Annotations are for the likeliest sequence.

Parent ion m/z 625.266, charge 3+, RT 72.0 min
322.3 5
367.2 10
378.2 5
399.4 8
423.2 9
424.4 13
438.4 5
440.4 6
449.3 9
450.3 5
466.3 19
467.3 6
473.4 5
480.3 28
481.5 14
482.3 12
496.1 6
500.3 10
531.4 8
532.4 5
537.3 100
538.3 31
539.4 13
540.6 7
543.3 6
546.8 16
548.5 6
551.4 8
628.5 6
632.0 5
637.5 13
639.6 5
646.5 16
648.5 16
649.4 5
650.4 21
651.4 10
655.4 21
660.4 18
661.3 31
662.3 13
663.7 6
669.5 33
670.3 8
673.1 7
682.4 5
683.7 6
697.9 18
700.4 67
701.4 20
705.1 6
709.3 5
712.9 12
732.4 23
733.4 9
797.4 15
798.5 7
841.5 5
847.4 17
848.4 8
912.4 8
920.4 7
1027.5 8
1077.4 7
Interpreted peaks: 322.3 (y2), 423.2 (y3), 480.3 (y4), 537.3 (y5), 700.4 (y6), 847.4 (y7), 424.4 (y7++), 1077.4 (y9), 648.5 (y11++), 367.2 (b4), 466.3 (b5), 650.4 (b7), 797.4 (b8), 399.4 (b8++), 912.4 (b9), 1027.5 (b10), 669.5 (b12++), 697.9 (b13++), 682.4 (y6-H2O), 660.4 (b12-H2O++), 467.3 (b5 iso1), 538.3 (y5 iso1), 651.4 (b7 iso1), 701.4 (y6 iso1), 798.5 (b8 iso1), 848.4 (y7 iso1)
Match: GGDHVIAM(ox)DDM(ox)YGGTFR
Reliability: very high
Modified residues: oxidation on M8 and oxidation on M11
Elemental formula: C78H116N22O28S2
Explained intensity: 59%
Cleavages seen: 12 of 16
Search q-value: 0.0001
Observed mass: 1872.776 Da
Residues whose order the peaks leave open: G1-H4, F16-R17

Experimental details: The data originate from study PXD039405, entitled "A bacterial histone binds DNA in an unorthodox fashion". Conditions of this sample: organism: Bdellovibrio bacteriovorus; material: cells; extract: sucrose gradient top fraction (soluble cytosolic proteins); method: LTQ Orbitrap Velos, CID, 120 min stepped gradient. Digestion was done with trypsin. MS/MS fragmentation: CID. The fragment scans are low resolution (about ±0.5 m/z).